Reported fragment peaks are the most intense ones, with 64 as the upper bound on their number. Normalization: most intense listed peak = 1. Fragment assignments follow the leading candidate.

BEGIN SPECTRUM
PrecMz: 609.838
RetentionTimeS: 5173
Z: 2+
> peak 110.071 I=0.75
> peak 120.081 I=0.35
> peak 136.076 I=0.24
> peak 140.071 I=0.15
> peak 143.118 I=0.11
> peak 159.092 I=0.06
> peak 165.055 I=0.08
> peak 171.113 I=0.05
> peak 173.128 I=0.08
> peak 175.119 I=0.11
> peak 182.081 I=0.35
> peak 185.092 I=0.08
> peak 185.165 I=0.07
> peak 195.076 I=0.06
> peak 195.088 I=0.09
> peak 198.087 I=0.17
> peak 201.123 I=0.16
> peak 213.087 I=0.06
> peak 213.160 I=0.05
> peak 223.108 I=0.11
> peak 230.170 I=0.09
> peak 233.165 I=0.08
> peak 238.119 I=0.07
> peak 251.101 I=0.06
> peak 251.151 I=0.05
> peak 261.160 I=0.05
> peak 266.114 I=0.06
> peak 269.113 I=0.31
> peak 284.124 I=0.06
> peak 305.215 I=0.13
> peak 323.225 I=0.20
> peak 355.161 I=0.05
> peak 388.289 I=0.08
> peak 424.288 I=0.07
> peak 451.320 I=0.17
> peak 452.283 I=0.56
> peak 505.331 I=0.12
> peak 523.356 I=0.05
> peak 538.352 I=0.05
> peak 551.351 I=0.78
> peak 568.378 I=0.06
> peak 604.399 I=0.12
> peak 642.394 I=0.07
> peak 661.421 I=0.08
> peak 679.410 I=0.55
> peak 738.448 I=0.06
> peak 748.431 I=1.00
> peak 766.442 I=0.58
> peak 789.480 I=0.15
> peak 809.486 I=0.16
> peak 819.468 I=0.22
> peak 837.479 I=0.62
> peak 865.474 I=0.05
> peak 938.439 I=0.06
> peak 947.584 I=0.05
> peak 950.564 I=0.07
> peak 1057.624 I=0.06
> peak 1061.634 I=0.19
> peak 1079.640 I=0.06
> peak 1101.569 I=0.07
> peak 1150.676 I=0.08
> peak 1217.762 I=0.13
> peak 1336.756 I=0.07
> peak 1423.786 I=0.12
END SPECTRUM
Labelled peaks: y1 = 182.081 | y2 = 269.113 | b1 = 452.283 | b2 = 551.351 | b3 = 679.410 | b4 = 766.442 | b5 = 837.479 | b6 = 950.564 | y2-H2O = 251.101 | b4-H2O = 748.431 | b5-H2O = 819.468 | a1 = 424.288 | a2 = 523.356 | a4 = 738.448 | a5 = 809.486 | LS-CO internal = 173.128 | LS internal = 201.123 | F immonium = 120.081 | Y immonium = 136.076 | cleaved tag = 305.215
Match: (+304.21)-FVQSALSY, almost certain, 99%
Modifications: a TMTpro tag on the N-terminus | Formula: C51[13C]7H88N10[15N]2O16 | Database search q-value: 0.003 | Species: Rattus norvegicus | Neutral mass: 1217.661 Da | Cleavage: one end was not made by the enzyme

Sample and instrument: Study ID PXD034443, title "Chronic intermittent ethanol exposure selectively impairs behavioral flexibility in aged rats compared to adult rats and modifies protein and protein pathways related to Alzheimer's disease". The origin of the sample is Rattus norvegicus. Digestion: trypsin. The instrument was Q Exactive HF.